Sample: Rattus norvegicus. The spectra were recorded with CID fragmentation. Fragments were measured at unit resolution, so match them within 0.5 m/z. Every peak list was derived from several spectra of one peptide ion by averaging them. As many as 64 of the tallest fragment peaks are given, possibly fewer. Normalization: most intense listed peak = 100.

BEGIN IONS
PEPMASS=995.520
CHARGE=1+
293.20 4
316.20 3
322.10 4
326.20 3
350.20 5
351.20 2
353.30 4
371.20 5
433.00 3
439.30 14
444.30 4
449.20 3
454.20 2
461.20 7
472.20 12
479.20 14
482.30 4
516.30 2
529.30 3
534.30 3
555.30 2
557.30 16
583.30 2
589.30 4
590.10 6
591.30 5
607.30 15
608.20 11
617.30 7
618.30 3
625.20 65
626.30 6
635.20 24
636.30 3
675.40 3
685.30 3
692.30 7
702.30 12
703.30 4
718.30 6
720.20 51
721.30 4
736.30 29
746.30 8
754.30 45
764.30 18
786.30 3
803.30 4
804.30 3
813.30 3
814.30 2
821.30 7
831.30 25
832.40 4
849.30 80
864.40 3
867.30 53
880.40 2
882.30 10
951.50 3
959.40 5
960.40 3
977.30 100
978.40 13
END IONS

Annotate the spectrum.
precursor-H2O 977.30, b6 849.30, y4 625.20, b5 720.20, y5 754.30, y5-H2O 736.30, b6-H2O 831.30, b4 557.30, y4-H2O 607.30, b5-H2O 702.30, y6 882.30, y4 isotope 626.30, b6-H2O isotope 832.40, b5 isotope 721.30, b5-H2O isotope 703.30

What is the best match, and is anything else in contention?
IKEWYEK
Confidence: 99%
Other possibilities: none

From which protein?
Keratin, type I cytoskeletal 10 (Krt10, Q6IFW6), residues 177 to 183.